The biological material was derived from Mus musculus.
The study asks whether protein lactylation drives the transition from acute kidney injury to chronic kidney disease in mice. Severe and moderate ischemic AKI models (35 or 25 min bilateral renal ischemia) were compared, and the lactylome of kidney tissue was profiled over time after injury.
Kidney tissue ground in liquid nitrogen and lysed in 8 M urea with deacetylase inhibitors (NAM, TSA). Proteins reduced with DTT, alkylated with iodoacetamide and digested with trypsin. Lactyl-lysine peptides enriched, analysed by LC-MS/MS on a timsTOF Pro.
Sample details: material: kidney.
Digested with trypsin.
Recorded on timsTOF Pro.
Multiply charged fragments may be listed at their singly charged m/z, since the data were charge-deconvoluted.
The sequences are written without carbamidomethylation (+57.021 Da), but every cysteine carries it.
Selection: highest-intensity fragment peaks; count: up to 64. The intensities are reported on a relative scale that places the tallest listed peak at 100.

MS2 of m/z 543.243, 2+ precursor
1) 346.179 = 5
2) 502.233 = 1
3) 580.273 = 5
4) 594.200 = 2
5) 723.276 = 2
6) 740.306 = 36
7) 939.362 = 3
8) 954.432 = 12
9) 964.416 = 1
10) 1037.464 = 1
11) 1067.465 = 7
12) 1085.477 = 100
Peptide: MK[+86.0368]CSSMQK - fairly confident
Formula: C42H76N12O15S3; Backbone bonds with an ion: 4 of 7; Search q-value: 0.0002; Protein: Albumin (Alb, P07724); Organism: Mus musculus; Residues whose order the peaks leave open: S4-Q7
Annotated peaks:
  580.273 y5
  740.306 y6
  954.432 y7
  346.179 b2
  939.362 b7
  723.276 y6-NH3
  1085.477 prec